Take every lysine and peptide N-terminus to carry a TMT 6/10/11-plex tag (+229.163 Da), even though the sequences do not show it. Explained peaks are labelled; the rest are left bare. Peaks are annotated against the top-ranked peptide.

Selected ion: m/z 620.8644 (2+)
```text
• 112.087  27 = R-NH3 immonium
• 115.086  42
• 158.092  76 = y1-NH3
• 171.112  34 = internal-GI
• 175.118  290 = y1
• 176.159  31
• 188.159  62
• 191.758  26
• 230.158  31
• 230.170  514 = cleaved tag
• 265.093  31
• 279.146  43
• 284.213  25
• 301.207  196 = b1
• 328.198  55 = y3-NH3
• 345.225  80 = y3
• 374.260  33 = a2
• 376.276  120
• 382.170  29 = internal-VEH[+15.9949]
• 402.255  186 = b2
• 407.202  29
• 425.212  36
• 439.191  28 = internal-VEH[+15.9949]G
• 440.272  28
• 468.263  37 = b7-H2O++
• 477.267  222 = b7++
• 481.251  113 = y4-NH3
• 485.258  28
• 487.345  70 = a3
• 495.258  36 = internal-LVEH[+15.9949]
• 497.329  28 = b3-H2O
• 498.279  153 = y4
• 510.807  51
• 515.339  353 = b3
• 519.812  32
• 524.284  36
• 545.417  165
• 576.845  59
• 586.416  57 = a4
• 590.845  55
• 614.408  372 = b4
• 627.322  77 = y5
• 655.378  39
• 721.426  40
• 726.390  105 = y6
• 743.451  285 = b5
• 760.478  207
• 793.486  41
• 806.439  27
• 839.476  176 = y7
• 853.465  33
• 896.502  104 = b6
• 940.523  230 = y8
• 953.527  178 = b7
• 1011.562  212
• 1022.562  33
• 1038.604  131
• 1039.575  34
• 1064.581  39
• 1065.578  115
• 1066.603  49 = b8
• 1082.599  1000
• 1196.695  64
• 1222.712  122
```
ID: ATLVEH[+15.9949]GIR
ID confidence: good, 90%
Modified residues: oxidation on H6
Formula: C51[13C]4H94N15[15N]O16
Monoisotopic mass: 1239.7138 Da
Precursor mass error: +0.3 ppm
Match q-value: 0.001
Organism: Canis lupus
Neutral mass: 1239.714 Da
Order not fixed by the main ion series: none

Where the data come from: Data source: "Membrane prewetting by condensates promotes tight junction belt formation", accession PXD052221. Origin (species): Canis lupus familiaris. Experimental condition: strain: MDCK-II. Proteins were cut into peptides with trypsin. Instrument: Orbitrap Fusion Lumos.